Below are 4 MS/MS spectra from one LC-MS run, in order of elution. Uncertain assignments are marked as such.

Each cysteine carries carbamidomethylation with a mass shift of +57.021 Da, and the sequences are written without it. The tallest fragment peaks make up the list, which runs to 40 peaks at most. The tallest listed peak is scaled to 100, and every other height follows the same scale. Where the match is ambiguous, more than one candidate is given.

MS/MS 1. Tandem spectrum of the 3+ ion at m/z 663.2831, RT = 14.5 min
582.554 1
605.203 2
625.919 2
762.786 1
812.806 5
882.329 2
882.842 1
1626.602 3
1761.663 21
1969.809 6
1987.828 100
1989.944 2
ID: IIHTGEKPY[Phospho]ECSECGK (tentative); else IIHTGEKPYECS[Phospho]ECGK (doubtful)
Measured neutral mass: 1986.827 Da
Interpreted peaks (first sequence):
ion	m/z
y9^2	605.203
y13^2	812.806
y14	1761.663
prec	1987.828

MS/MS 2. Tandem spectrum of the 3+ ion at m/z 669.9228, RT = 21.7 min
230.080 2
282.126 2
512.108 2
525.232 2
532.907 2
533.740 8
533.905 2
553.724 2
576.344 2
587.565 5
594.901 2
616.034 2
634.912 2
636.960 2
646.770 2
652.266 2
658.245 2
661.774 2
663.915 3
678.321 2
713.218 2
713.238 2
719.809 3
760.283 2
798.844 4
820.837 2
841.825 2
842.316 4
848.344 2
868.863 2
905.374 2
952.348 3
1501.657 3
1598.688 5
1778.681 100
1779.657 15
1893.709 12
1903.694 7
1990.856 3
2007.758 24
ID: NDPY[Phospho]EQDIREY[Phospho]SYR (tentative); else NDPY[Phospho]EQDIREYSY[Phospho]R (tentative); else NDPY[Phospho]EQDIREYS[Phospho]YR (doubtful)
Measured neutral mass: 2006.747 Da
Interpreted peaks (first sequence):
ion	m/z
b2	230.080
y7-NH3^2	525.232
y7^2	533.740
y9-NH3^2	646.770
prec-H2O^3	663.915
internal-PY[Phospho]EQD	713.218
y10^2	719.809
y12	1778.681
y13	1893.709
prec	2007.758

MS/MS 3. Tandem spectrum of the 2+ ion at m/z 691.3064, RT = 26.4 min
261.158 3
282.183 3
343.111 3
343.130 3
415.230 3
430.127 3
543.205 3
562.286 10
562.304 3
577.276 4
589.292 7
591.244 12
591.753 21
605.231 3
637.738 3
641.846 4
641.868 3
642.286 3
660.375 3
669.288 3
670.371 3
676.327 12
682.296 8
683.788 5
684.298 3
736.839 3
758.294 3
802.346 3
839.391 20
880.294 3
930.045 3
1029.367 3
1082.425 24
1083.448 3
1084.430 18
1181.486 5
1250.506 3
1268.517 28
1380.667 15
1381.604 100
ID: ISVY[Phospho]YNEATGGK (confident)
Modifications: phosphorylation on Y4
Measured neutral mass: 1380.598 Da
Interpreted peaks:
ion	m/z
y3	261.158
b3-H2O	282.183
y5-H2O	415.230
y6	562.286
y10^2	591.244
y7	676.327
prec-H2O^2	682.296
y8	839.391
y9	1082.425
y10	1181.486
y11-H2O	1250.506
y11	1268.517
prec	1381.604

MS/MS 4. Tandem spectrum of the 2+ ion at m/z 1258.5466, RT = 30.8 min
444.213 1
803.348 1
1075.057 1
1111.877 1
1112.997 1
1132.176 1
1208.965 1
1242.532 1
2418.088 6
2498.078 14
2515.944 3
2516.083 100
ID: EESSELEQPFAQDTSS[Phospho]VGPDRK (doubtful); else EESSELEQPFAQDTS[Phospho]SVGPDRK (doubtful); else EESSELEQPFAQDT[Phospho]SSVGPDRK (doubtful)
Measured neutral mass: 2515.079 Da
Interpreted peaks (first sequence):
ion	m/z
prec	2516.083

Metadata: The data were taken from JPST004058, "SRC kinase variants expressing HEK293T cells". Derived from Homo sapiens. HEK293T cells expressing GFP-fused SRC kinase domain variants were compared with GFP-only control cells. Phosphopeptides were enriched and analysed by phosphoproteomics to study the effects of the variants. The sample: strain: HEK293T; material: cell lysate; extract: TiO2 phosphopeptide enrichment. Digest: trypsin.